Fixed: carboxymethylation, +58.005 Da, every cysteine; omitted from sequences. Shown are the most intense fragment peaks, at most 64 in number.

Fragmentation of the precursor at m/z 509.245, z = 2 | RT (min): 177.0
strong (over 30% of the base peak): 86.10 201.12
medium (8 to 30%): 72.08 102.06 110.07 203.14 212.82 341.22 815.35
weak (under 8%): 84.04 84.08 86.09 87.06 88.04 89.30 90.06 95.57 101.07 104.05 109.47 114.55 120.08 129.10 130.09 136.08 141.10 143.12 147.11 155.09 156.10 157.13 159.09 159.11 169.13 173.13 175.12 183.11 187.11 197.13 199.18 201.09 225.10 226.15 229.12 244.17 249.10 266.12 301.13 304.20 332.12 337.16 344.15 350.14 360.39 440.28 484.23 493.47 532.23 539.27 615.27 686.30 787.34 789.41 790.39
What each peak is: 90.06 y1+ +A, 203.14 y2+ +L, 266.12 b2+ +HQ, 337.16 b3+ +A, 484.23 b4+ +F, 615.27 b5+ +M, 686.30 b6+ +A, 815.35 b7+ +E, 249.10 b2-NH3+, 332.12 internal MAE, 84.04 Imm-E-H2O, 86.10 Imm-L/I, 101.07 Imm-Q, 102.06 Imm-E, 104.05 Imm-M, 110.07 Imm-H, 120.08 Imm-F
Proposed sequence: HQAFMAELA, probability 0.99
Mods: none
Elemental formula: C45H68N12O13S
Monoisotopic mass: 1016.4750 Da
Bond coverage: 7 of 8
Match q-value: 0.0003
Precursor neutral mass: 1016.475 Da
Cleavage: one end was not made by the enzyme

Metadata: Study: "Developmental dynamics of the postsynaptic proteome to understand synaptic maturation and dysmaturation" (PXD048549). The study's record names Callithrix jacchus and Mus musculus. Sample conditions: health: normal; time: adult; extract: postsynaptic density fraction. Cleavage enzyme: trypsin. MS/MS on Q Exactive HF-X, fragmentation by HCD.